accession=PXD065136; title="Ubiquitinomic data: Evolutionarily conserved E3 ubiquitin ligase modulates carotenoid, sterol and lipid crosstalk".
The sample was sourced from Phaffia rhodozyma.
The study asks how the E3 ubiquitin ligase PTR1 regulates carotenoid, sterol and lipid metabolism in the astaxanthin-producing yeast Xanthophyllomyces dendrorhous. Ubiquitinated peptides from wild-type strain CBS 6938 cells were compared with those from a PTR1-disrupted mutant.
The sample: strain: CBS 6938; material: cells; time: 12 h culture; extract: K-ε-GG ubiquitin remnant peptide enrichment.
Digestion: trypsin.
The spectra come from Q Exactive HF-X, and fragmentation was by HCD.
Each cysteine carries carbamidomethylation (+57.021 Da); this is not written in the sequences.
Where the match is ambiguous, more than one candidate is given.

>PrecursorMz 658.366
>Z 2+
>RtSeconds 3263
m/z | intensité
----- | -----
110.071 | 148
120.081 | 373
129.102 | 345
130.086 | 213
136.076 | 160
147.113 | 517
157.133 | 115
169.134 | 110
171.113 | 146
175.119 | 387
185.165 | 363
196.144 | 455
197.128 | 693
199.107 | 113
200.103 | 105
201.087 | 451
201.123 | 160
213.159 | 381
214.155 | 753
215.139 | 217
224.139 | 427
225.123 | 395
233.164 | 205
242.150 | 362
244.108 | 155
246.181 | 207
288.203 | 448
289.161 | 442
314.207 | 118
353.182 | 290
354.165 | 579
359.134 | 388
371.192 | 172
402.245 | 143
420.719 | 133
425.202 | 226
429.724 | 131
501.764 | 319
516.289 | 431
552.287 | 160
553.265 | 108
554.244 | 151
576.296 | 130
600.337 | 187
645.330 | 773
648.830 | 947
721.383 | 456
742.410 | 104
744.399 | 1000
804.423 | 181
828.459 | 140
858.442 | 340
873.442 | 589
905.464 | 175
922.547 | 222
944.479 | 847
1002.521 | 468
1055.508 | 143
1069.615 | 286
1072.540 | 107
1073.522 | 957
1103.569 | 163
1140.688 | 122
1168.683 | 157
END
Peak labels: 175.119 [y1 +R]; 288.203 [y2 +L]; 804.423 [y7]; 905.464 [y8 +T]; 1002.521 [y9 +P]; 501.764 [y9^2+]; 1103.569 [y10 +T]; 552.287 [y10^2+]; 213.159 [b2 +LV]; 314.207 [b3 +T]; 185.165 [a2]
Likeliest peptide: LVTPTSTNVDLR 99%
PTMs: none
Formula: C56H98N16O20
Theoretical neutral mass: 1314.7143 Da
Explained intensity: 15%
Protein match: T-complex protein 1 subunit delta (A0A0F7SVP9)
Position in protein: 185-196
Organism: Phaffia rhodozyma
Order not shown by the fragments: L1-V2, S6-D10
Apparently also in the isolation window: QLEAEVENIGGR [z=2] - 242.150 [b2]; 289.161 [y3]; 371.192 [b3]; 402.245 [y4]; 516.289 [y5]; 645.330 [y6]; 744.399 [y7]; 873.442 [y8]; 944.479 [y9]; 1073.522 [y10]